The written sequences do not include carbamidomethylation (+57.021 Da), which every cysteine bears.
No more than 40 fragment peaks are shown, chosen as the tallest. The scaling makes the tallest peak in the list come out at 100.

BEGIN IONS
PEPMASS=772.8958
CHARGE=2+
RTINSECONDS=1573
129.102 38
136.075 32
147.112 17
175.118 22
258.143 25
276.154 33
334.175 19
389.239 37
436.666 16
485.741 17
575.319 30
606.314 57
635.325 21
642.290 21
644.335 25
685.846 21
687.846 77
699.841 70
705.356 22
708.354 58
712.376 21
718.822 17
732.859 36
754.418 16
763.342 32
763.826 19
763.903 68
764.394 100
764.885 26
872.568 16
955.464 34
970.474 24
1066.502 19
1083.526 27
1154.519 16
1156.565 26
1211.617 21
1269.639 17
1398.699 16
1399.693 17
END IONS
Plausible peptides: {"GLYKQDQHWLEK": "99%"}
Mods: none; Explained intensity: 72%; Cleavages seen: 10 of 11; Observed mass: 1543.777 Da; Order taken from the database: G1-L2
Interpreted peaks: 147.112 -> y1 | 276.154 -> y2 | 389.239 -> y3 | 575.319 -> y4 | 712.376 -> y5 | 955.464 -> y7 | 1083.526 -> y8 | 1211.617 -> y9 | 606.314 -> y9^2 | 687.846 -> y10^2 | 334.175 -> b3 | 705.356 -> b6 | 970.474 -> b8 | 485.741 -> b8^2 | 1156.565 -> b9 | 1269.639 -> b10 | 635.325 -> b10^2 | 1398.699 -> b11 | 699.841 -> b11^2 | 129.102 -> y1-H2O | 258.143 -> y2-H2O | 1066.502 -> y8-NH3 | 763.903 -> parent-H2O^2 | 764.394 -> parent-NH3^2 | 136.075 -> immonium Y | 1399.693 -> b11 13C

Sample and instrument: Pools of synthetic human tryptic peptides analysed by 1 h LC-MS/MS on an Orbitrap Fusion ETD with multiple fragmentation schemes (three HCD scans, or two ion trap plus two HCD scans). Recorded for this sample: run type: standard. These are HCD spectra. Sample: chemically synthesised peptides.